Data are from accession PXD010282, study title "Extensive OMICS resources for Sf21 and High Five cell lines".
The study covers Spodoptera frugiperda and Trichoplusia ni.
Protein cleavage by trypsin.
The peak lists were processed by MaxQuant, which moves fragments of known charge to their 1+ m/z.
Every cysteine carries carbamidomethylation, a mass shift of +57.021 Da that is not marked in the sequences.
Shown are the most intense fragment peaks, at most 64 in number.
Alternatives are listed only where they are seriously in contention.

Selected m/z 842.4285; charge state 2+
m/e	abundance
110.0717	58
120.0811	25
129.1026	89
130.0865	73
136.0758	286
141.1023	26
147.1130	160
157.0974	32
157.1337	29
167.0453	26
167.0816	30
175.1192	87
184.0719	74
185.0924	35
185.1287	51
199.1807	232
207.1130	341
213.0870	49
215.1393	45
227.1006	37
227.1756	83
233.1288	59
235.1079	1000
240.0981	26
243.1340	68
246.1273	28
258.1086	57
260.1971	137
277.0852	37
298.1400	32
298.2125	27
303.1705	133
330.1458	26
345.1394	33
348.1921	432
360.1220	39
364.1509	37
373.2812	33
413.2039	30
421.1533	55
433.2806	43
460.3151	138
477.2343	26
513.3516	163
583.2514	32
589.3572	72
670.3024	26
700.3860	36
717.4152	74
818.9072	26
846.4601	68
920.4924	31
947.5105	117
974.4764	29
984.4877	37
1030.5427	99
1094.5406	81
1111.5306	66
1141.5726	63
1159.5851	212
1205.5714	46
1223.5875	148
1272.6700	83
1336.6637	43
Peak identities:
y1 147.1130
y2 260.1971
y3 373.2812
y4 460.3151
y5 589.3572
y6 717.4152
y7 846.4601
y8 947.5105
y9 1094.5406
y10 1223.5875
y11 1336.6637
b2 235.1079
b3 348.1921
y1-18 129.1026
y1-17 130.0865
y6-17 700.3860
y9-64 1030.5427
y10-64 1159.5851
y10-18 1205.5714
y11-64 1272.6700
a2 207.1130
internal AL-28 157.1337
internal AL 185.1287
internal LI-28 199.1807
internal IE-28 215.1393
internal LI 227.1756
internal EQ-18 240.0981
internal IE 243.1340
internal EQ 258.1086
internal EM(ox) 277.0852
internal ALI 298.2125
internal QES 345.1394
immonium Y 136.0758
Proposed sequence: YALIEM(ox)TEQESIIK
Probability: 99%
PTMs: oxidation on M6
Error: -0.7 ppm
Bond coverage: 12 of 13
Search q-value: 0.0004
Organism: Spodoptera frugiperda